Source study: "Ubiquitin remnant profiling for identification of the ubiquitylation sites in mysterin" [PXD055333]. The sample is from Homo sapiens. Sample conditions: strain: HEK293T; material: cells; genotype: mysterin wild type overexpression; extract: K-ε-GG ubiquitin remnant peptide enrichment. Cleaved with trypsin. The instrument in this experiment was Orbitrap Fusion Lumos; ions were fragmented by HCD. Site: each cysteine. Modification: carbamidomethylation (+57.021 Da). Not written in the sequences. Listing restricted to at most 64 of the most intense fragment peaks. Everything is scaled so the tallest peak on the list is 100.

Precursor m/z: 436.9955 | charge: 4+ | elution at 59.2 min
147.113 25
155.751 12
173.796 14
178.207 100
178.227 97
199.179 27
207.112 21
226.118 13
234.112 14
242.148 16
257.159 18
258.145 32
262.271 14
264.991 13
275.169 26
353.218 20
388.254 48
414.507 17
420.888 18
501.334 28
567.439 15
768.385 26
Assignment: GPQKDELK(gg)SFILQK
Estimated confidence: 75%
Competing matches: GPQK(gg)DELKSFILQK [15%]
Same sequence; the site is what is uncertain.
Source protein: CUE domain-containing protein 2 (CUEDC2, Q9H467) | Organism: Homo sapiens
Labelled peaks, taking the likeliest candidate:
ion	m/z
y1	147.11
y2-H2O	257.16
y2-NH3	258.15
y2	275.17
y3	388.25
y4	501.33
b7	768.39